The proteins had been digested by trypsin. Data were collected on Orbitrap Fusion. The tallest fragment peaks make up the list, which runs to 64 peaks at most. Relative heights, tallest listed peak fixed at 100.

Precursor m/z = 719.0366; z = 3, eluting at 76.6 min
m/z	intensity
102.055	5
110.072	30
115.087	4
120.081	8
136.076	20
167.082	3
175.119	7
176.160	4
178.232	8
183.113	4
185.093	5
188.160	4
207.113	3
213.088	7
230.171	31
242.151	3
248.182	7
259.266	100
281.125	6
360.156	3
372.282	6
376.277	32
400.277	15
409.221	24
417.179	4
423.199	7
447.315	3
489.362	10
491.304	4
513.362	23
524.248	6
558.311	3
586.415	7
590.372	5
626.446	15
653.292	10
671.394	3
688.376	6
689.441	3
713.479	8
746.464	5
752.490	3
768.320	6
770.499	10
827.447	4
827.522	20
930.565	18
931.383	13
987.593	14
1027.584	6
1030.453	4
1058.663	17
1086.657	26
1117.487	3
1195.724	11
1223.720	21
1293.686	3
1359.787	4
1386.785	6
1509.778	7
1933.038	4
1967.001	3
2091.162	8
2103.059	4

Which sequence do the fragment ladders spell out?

The precursor has m/z 719.0366 and charge 3+, which gives a neutral mass of 2154.088 Da.

In the y series, reading runs from the C-terminus and begins at water plus a proton (19.018):
y1 175.119: +156.101 = R
y3 409.221: +234.102 = possibly A + Y, or F + S, or H + P (order not shown)
y4 524.248: +115.027 = tentatively D
y5 653.292: +129.044 = E
y6 768.320: +115.028 = D
y7 931.383: +163.063 = Y
y8 1030.453: +99.070 = V
y9 1117.487: +87.034 = S
Whole peptide (MH+) minus the last y ion: 1037.61 = a gap of unknown composition

b series read N-terminus first; origin at a proton (1.007):
b2 400.277: +399.270 = possibly A + V, or G + L/I, after taking off the terminal +229.16 (order not shown)
b3 513.362: +113.085 = L/I
b4 626.446: +113.084 = L/I
b5 713.479: +87.033 = S
b6 770.499: +57.020 = G
b7 827.522: +57.023 = G

The complement of y 1117.487 lies 211.09 from b 827.522: possibly N + P (order not shown)

Putting the steps together: [399.270]LLSGG[211.09]SVYDE[115.027][234.102]R. This is not a full sequence. I and L are not distinguished.

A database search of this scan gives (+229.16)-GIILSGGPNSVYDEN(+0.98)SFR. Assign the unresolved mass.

Gap 399.270 -> (+229.16)-GI (399.268)
Gap 211.09 -> PN (211.096)
Gap 115.027 -> N(+0.98) (115.027)
Gap 234.102 -> SF (234.100)
Whole peptide: calculated 2154.080 Da, measured 2154.088.

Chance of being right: 0.99
What each peak is:
230.17,intact tag
409.22,y3+
513.36,b3+
136.08,Imm-Y
827.52,b7+
626.45,b4+
400.28,b2+
931.38,y7+
653.29,y5+
770.50,b6+
120.08,Imm-F
713.48,b5+
175.12,y1+
768.32,y6+
372.28,a2+
524.25,y4+
102.06,Imm-E
1030.45,y8+
752.49,b6-H2O+
1117.49,y9+